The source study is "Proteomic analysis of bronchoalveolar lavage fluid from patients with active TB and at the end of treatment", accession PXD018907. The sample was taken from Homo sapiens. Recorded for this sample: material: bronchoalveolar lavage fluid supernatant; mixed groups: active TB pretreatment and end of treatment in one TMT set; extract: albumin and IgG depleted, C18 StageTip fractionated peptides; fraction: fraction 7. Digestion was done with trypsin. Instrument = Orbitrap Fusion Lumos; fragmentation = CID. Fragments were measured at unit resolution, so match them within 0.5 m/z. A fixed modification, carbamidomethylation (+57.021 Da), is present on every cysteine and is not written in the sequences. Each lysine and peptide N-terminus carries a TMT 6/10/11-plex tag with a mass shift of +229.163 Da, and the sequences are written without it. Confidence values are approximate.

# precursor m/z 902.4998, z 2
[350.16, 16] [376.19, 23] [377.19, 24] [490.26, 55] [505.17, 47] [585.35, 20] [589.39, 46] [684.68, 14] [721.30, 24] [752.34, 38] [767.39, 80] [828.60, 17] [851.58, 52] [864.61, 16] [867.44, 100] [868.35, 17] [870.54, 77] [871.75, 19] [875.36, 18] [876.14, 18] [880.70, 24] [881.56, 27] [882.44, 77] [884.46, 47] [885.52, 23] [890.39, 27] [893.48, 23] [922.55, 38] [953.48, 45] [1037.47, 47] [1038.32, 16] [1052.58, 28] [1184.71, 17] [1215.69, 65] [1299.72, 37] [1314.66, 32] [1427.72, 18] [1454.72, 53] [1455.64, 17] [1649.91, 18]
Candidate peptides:
#1 FLVYVAN[+0.9840]FDEK (confidence 0.99)
Modifications: deamidation on N7
Elemental formula: C81[13C]8H132N14[15N]2O23
Matched intensity: 58%
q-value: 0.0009
Species: Homo sapiens
Measured neutral mass: 1802.985 Da
Order not shown by the fragments: none
Labelled peaks:
767.39: y4
882.44: y5
1215.69: y8
490.26: b2
851.58: b5
1037.47: b7
505.17: y2
589.39: b3
953.48: y6
922.55: b6
752.34: b4
1299.72: b9
1314.66: y9
1052.58: y7
377.19: b1
376.19: y1
893.48: precursor-H2O(2+)
1427.72: y10
1184.71: b8
1038.32: b7 isotope